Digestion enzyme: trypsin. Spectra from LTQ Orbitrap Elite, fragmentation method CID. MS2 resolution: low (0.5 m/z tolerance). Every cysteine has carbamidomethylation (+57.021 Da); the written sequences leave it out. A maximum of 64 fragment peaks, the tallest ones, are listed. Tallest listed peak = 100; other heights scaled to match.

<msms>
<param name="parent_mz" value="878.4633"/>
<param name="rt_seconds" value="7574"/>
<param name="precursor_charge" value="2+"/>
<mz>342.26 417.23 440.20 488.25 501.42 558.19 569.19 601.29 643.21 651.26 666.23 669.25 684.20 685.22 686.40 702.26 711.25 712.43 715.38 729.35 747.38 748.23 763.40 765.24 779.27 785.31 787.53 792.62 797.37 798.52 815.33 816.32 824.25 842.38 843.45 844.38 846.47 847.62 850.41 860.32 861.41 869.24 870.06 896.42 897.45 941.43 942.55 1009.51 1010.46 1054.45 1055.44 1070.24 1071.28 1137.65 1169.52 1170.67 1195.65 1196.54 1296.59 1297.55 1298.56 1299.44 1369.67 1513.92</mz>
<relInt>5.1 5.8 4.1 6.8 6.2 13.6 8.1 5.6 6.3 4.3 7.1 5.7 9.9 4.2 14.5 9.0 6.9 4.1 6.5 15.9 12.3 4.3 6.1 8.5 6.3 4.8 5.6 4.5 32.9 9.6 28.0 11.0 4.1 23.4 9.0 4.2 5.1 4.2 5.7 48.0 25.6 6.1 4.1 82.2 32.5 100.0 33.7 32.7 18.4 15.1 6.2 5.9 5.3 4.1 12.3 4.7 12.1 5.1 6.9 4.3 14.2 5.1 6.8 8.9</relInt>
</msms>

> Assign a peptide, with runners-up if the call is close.
TALTAEDLPENLAELR
Estimated confidence: 0.99

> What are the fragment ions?
y(8) at 941.43 | y(8) isotope at 942.55 | b(8)-H2O at 797.37 | b(8) at 815.33 | y(9) at 1054.45 | y(11) at 1298.56 | y(10) at 1169.52 | b(8) isotope at 816.32 | b(7)-H2O at 684.20 | b(8)-H2O isotope at 798.52 | b(7) at 702.26 | b(6)-H2O at 569.19 | y(4) at 488.25 | y(12) at 1369.67 | y(6) at 715.38 | y(9) isotope at 1055.44 | y(3) at 417.23 | y(5) at 601.29 | y(11) isotope at 1299.44 | y(10) isotope at 1170.67 | y(7) at 844.38 | b(7)-H2O isotope at 685.22 | b(5)-H2O at 440.20

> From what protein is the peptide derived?
RNA-splicing ligase RtcB (rtcB, P46850), residues 85 to 100.

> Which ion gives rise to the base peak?
The peak at m/z 941.43 is the ion y(8), which here means the last 8 residues (PENLAELR), charge 1+.

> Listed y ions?
y3, y4, y5, y6, y7, y8, y9, y10, y11 and y12.